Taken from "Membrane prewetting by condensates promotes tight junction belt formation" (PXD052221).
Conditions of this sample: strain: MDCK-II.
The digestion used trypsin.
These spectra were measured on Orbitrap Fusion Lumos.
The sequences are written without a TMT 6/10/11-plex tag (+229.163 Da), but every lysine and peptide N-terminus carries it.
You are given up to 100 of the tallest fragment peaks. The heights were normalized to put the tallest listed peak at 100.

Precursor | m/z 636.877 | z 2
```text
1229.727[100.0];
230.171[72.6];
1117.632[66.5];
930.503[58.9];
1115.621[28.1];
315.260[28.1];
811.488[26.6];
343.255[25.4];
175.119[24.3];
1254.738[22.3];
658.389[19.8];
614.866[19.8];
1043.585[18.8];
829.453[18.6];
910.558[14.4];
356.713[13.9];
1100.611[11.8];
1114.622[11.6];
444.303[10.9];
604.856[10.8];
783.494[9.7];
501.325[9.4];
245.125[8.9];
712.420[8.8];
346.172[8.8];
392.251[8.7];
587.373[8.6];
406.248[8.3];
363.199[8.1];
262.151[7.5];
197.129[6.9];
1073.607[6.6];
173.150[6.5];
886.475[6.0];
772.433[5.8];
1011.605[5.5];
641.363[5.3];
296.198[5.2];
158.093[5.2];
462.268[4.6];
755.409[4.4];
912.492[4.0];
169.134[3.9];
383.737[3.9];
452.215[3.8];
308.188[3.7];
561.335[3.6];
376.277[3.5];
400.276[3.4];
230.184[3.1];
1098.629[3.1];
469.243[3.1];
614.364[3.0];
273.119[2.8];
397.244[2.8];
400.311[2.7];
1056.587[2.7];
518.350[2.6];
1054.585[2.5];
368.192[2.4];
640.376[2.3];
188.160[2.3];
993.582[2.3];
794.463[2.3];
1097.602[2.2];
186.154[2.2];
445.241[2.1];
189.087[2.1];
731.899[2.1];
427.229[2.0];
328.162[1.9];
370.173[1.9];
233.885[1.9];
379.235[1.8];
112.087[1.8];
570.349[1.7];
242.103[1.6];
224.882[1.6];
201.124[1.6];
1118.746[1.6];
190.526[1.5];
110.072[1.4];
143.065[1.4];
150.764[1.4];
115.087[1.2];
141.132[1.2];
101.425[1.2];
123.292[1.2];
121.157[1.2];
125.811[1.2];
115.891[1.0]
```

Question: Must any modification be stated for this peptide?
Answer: Negative.

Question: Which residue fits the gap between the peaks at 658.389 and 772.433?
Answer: The residue mass of asparagine (N) is 114.043, which matches the gap of 114.044.

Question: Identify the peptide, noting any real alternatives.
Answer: ITGNPVVTSR - 99%

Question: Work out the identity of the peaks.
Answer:
y1 175.119
y2 262.151
y3 363.199
y4 462.268
y5 561.335
y6 658.389
y7 772.433
y8 829.453
y9 930.503
b1 343.255
b2 444.303
b3 501.325
b5 712.420
b6 811.488
b7 910.558
b8 1011.605
b9 1098.629
y1-NH3 158.093
y2-NH3 245.125
y3-NH3 346.172
y4-NH3 445.241
y6-H2O 640.376
y6-NH3 641.363
y7-NH3 755.409
y9-H2O 912.492
b6-NH3 794.463
a1 315.260
a6 783.494
int(TGN) 273.119
int(PVV) 296.198
int(GNPV) 368.192
int(TGNP) 370.173
int(PVVT) 397.244
imm(R-NH3) 112.087
whole tag 230.171

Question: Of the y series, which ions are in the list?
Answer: y1, y2, y3, y4, y5, y6, y7, y8 and y9.

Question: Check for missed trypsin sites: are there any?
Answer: No missed sites.

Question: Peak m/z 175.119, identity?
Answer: m/z 175.119, ion y1, the last residue (R), charge 1+.

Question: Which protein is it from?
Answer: RNA helicase (MOV10, A0A8C0P8I6), residues 405 to 414.